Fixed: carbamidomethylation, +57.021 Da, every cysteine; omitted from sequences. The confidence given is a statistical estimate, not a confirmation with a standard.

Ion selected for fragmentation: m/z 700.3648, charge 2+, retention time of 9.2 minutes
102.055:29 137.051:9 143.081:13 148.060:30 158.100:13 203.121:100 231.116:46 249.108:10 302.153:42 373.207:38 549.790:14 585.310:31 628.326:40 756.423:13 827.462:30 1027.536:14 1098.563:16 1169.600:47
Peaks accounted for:
- 102.055: immonium E
- 143.081: int. AA
- 203.121: a2
- 231.116: b2
- 302.153: b3
- 373.207: y3
- 549.790: y11++
- 585.310: y12++
- 628.326: y6
- 756.423: y7
- 827.462: y8
- 1027.536: b11
- 1098.563: y11
- 1169.600: y12
Possible peptides: {"MVAAAEAKPGTPEK": "90%"}
Modifications: none; Chemical formula: C60H102N16O20S; Theoretical neutral mass: 1398.7177 Da; Precursor mass error: -1.9 ppm; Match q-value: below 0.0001; Protein match: Proton/peptide symporter family protein (MXAN_2607, Q1D947); Location: 212-225; Protein's organism: Myxococcus xanthus; Precursor neutral mass: 1398.715 Da; Stretches of unproven order: M1-V2, A4-E6, P9-T11, P12-K14

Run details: Source organism: Myxococcus xanthus DK 1622. Experimental condition: strain: DK1622 derivative. Enzyme used for proteolysis: trypsin. Analysis was carried out on Q Exactive.